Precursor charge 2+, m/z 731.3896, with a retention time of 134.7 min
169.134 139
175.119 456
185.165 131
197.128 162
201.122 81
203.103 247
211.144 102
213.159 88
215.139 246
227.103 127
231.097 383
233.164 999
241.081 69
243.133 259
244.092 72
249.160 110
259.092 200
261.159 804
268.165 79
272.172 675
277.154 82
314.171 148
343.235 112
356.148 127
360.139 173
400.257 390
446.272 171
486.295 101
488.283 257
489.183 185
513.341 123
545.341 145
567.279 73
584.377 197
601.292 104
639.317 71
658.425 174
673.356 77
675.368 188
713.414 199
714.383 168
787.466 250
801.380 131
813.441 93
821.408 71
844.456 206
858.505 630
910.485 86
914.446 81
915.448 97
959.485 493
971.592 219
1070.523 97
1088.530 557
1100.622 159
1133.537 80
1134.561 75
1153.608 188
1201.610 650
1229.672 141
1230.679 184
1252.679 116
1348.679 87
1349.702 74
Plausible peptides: {"LFLEDMEALGPVK": "high, 99%"}
Chemical formula: C67H108N14O20S
Monoisotopic mass: 1460.7585 Da
Explained intensity: 38%
Bonds covered: 10 of 12
Protein: Flagellar motor switch protein FliG (fliG, O66891)
Measured neutral mass: 1460.765 Da
Fragment ions:
233.164: a2
261.159: b2
1201.610: y11
1088.530: y10
959.485: y9
400.257: y4
844.456: y8
713.414: y7
584.377: y6
314.171: int EAL
513.341: y5
343.235: y3
1070.523: y10-H2O
1348.679: y12
268.165: int LGP

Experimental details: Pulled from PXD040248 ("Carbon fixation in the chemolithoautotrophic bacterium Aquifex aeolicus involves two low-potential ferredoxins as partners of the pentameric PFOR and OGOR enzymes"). Sample from Aquifex aeolicus. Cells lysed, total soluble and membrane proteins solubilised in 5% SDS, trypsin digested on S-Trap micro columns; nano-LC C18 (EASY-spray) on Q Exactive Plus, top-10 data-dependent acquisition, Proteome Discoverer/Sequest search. The sample: strain: VF5; material: cells; medium: SME mineral medium with thiosulfate under H2/CO2; time: late exponential phase; extract: total protein extract (5% SDS), S-Trap digestion. The protease used was trypsin. Fragmentation type: HCD.